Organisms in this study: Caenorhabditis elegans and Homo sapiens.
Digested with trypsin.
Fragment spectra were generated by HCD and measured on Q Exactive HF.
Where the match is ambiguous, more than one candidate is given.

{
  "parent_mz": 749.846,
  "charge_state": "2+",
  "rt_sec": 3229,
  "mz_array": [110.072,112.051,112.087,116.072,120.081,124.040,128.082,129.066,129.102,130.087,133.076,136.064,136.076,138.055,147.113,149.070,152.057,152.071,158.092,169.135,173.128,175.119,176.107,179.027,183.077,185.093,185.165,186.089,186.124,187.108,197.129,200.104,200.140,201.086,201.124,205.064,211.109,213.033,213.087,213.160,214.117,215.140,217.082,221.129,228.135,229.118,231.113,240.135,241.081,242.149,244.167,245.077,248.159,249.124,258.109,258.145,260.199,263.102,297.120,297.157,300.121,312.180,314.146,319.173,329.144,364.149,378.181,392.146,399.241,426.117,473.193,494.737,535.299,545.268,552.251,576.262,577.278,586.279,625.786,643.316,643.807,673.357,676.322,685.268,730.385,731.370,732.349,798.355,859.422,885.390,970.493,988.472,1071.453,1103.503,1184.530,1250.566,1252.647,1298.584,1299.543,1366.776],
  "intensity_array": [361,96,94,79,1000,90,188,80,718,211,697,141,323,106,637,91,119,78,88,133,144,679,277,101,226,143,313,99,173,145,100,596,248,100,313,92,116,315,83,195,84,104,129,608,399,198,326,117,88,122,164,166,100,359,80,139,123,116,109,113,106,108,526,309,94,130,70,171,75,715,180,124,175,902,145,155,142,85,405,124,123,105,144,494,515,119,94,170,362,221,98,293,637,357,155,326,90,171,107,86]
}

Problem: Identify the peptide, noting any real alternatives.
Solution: FTFDEEGKPEGSR
Est. probability: 0.99

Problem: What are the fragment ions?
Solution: {"175.119": "y1+", "319.173": "y3+", "545.268": "y5+", "673.357": "y6+", "730.385": "y7+", "859.422": "y8+", "988.472": "y9+", "494.737": "y9++", "1103.503": "y10+", "552.251": "y10++", "1250.566": "y11+", "625.786": "y11++", "249.124": "b2+", "158.092": "y1-NH3+", "231.113": "b2-H2O+", "378.181": "b3-H2O+", "221.129": "a2+", "364.149": "int TFD", "392.146": "int FDE", "112.087": "imm R-NH3", "120.081": "imm F"}

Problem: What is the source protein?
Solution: Small ribosomal subunit protein uS9m (mrps-9, P34388, Caenorhabditis elegans), residues 113 to 125.

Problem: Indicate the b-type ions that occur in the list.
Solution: b2.

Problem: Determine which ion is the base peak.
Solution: The m/z 120.081 peak is imm F, meaning the immonium ion of phenylalanine.

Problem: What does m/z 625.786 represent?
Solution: The annotation at m/z 625.786 is y11++, which stands for the last 11 residues (FDEEGKPEGSR), charge 2+.